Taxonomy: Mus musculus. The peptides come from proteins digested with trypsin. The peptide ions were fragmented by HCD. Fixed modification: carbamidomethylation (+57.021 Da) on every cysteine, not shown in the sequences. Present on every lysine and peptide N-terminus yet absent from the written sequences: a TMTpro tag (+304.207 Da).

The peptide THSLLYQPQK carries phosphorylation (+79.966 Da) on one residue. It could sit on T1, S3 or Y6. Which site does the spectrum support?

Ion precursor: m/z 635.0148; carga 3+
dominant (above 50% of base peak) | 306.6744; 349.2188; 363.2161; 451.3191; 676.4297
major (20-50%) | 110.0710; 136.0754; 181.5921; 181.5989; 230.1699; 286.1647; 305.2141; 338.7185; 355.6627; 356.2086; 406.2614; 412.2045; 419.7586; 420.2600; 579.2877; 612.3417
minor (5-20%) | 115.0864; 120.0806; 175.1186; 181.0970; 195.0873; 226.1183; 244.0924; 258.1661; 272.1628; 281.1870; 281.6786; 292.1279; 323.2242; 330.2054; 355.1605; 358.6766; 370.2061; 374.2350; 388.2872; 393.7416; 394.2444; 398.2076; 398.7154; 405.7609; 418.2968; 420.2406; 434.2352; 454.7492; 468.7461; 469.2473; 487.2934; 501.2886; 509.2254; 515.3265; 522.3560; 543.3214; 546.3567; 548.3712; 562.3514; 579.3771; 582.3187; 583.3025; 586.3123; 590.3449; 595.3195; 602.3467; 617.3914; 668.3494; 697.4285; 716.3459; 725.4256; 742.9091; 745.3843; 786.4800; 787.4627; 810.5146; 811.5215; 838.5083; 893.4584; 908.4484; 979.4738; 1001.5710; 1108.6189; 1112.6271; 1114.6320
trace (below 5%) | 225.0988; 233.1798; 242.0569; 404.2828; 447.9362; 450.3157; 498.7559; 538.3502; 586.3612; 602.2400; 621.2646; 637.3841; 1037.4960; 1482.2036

Checked against b2 2+ at 272.1628, b1 at 406.2614 and b2 at 543.3214: S3 fits, no fit for T1. The signal assigned to b3 2+ at 355.6627, b4 2+ at 412.2045 and b5 2+ at 468.7461 is compatible with S3 and not with Y6. The position is S3, as in THS[Phospho]LLYQPQK.

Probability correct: 99%
Explained peaks: Imm-H (110.0710), Imm-Y (136.0754), int QP (226.1183), b2 2+ (272.1628), y2-NH3 2+ (281.6786), int YQ (292.1279), intact tag (305.2141), b3-H3PO4 2+ (306.6744), y3-NH3 2+ (330.2054), y3 2+ (338.7185), b3 2+ (355.6627), b4-H3PO4 2+ (363.2161), b1 (406.2614), b4 2+ (412.2045), b5-H3PO4 2+ (419.7586), b5-H3PO4 2+ isotope (420.2600), y1 (451.3191), b5 2+ (468.7461), b5 2+ isotope (469.2473), b6-H3PO4 2+ (501.2886), a2 (515.3265), b2 (543.3214), y2-NH3 (562.3514), y2 (579.3771), b3-H3PO4 (612.3417), y3 (676.4297), b4-H3PO4 (725.4256), y4-H2O (786.4800), y4-NH3 (787.4627), b5-H3PO4 (838.5083), b6-H3PO4 (1001.5710)